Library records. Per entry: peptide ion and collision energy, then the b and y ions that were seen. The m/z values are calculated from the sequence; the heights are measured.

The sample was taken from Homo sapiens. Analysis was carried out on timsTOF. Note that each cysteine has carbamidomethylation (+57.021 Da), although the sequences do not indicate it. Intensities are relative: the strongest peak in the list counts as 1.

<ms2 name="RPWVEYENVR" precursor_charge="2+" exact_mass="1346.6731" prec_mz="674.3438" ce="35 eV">
<m_z>388.230 517.273 668.352 809.379 831.415 908.447 1074.500 1094.526 1191.579</m_z>
<rel_int>0.28 0.54 0.38 0.27 0.20 0.33 0.06 0.34 1.00</rel_int>
<assignment>"y3" "y4" "b5" "y6" "b6" "y7" "b8" "y8" "y9"</assignment>
</ms2>

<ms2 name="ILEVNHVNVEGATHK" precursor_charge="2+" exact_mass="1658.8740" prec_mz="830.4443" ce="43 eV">
<m_z>513.278 569.329 706.388 805.457 855.432 919.500 954.500 1018.568 1091.559 1204.632 1205.602 1275.669 1513.776</m_z>
<rel_int>1.00 0.98 0.44 0.58 0.60 0.35 0.43 0.53 0.34 0.39 0.09 0.64 0.37</rel_int>
<assignment>"y5" "b5" "b6" "b7" "y8" "b8" "y9" "b9" "y10" "b11" "y11" "b12" "b14"</assignment>
</ms2>

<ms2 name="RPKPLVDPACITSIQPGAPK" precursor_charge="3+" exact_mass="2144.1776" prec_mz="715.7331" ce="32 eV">
<m_z>244.166 315.203 372.224 382.256 403.748 452.274 469.277 487.793 567.808 586.311 592.393 597.336 624.350 670.356 674.874 691.461 710.420 718.390 727.869 774.932 797.452 806.488 838.961 882.472 887.488 898.499 903.541 951.517 974.578 1011.583 1134.609 1171.614 1242.651 1339.704 1435.773 1454.731</m_z>
<rel_int>0.33 0.31 0.42 0.38 0.40 0.41 0.38 0.36 0.27 0.21 0.05 0.32 0.54 0.76 0.47 0.42 0.56 0.59 0.09 0.67 0.28 0.20 0.67 0.05 0.28 1.00 0.43 0.22 0.23 0.40 0.06 0.24 0.22 0.37 0.17 0.19</rel_int>
<assignment>"y2" "y3" "y4" "b3" "b7++" "b8++" "y5" "b9++" "b10++" "y11++" "b5" "y6" "b11++" "y13++" "b12++" "b6" "y7" "b13++" "y14++" "b14++" "y8" "b7" "b15++" "y17++" "b16++" "y9" "b8" "b18++" "b9" "y10" "b10" "y11" "y12" "y13" "b13" "y14"</assignment>
</ms2>

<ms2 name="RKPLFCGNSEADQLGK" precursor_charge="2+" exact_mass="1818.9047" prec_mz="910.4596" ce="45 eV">
<m_z>317.218 445.277 859.461 1178.511 1189.578</m_z>
<rel_int>1.00 0.59 0.99 0.36 0.64</rel_int>
<assignment>"y3" "y4" "b7" "y11" "b10"</assignment>
</ms2>

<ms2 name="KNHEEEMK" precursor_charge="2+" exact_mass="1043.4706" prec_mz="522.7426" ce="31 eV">
<m_z>380.204 407.196 509.247 638.289 665.281 767.332 802.340 898.372 916.383</m_z>
<rel_int>0.66 0.40 0.52 1.00 0.92 0.85 0.76 0.69 0.53</rel_int>
<assignment>"b3" "y3" "b4" "b5" "y5" "b6" "y6" "b7" "y7"</assignment>
</ms2>

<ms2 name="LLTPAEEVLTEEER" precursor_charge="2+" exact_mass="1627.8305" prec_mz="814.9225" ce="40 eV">
<m_z>304.162 328.223 433.204 496.313 562.247 625.356 663.294 754.398 776.378 875.447 966.551 1004.490 1067.598 1133.532 1204.569 1301.622 1402.670</m_z>
<rel_int>0.54 0.61 0.56 0.63 0.69 0.62 0.07 0.47 1.00 0.70 0.07 0.42 0.18 0.43 0.46 0.35 0.52</rel_int>
<assignment>"y2" "b3" "y3" "b5" "y4" "b6" "y5" "b7" "y6" "y7" "b9" "y8" "b10" "y9" "y10" "y11" "y12"</assignment>
</ms2>

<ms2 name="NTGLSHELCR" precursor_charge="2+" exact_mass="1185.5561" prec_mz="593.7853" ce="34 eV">
<m_z>448.234 577.276 714.335 801.367 852.421 914.451 971.473 1012.452</m_z>
<rel_int>1.00 0.93 0.74 0.22 0.40 0.10 0.49 0.59</rel_int>
<assignment>"y3" "y4" "y5" "y6" "b8" "y7" "y8" "b9"</assignment>
</ms2>

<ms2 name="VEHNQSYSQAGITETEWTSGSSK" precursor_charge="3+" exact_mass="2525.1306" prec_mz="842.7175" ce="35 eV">
<m_z>366.177 378.198 429.691 491.727 556.249 566.278 572.755 601.265 606.773 608.279 657.807 691.825 708.331 727.344 752.357 772.852 823.376 858.374 881.400 887.898 916.421 945.406 982.448 1073.465 1074.977 1111.490 1147.004 1201.523 1212.538 1314.607 1382.643</m_z>
<rel_int>0.15 0.40 0.38 0.38 0.47 0.84 0.47 0.73 0.29 0.44 0.41 0.50 0.34 0.36 0.45 1.00 0.41 0.47 0.22 0.33 0.16 0.34 0.35 0.05 0.33 0.30 0.29 0.22 0.24 0.24 0.25</rel_int>
<assignment>"b3" "y4" "b7++" "y9++" "y10++" "y6" "b10++" "b11++" "y11++" "b5" "b12++" "y13++" "b13++" "y14++" "y7" "b14++" "b15++" "b7" "y8" "b16++" "y17++" "b8" "y9" "b9" "b19++" "y10" "b21++" "b11" "y11" "b12" "y13"</assignment>
</ms2>

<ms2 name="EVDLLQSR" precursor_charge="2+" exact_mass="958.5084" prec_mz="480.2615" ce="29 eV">
<m_z>229.118 262.151 344.145 503.294 616.378 731.405 830.473</m_z>
<rel_int>0.15 0.35 0.20 1.00 0.25 0.66 0.18</rel_int>
<assignment>"b2" "y2" "b3" "y4" "y5" "y6" "y7"</assignment>
</ms2>

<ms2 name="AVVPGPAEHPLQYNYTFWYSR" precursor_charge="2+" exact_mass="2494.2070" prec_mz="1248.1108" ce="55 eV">
<m_z>270.181 367.234 758.362 858.447 1196.642</m_z>
<rel_int>0.64 1.00 0.52 0.45 0.82</rel_int>
<assignment>"b3" "b4" "y5" "b9" "b12"</assignment>
</ms2>

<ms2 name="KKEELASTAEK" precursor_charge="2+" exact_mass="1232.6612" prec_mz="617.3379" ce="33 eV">
<m_z>257.197 347.193 386.240 515.282 606.309 628.366 719.393 848.436 977.479 1087.563 1105.573</m_z>
<rel_int>0.54 1.00 0.35 0.87 0.90 0.94 0.51 0.73 0.90 0.99 0.65</rel_int>
<assignment>"b2" "y3" "b3" "b4" "y6" "b5" "y7" "y8" "y9" "b10" "y10"</assignment>
</ms2>

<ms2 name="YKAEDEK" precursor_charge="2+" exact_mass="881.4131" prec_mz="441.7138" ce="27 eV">
<m_z>276.155 292.166 391.182 520.225 591.262 607.272 719.357</m_z>
<rel_int>0.20 0.16 0.20 0.11 1.00 0.03 0.35</rel_int>
<assignment>"y2" "b2" "y3" "y4" "y5" "b5" "y6"</assignment>
</ms2>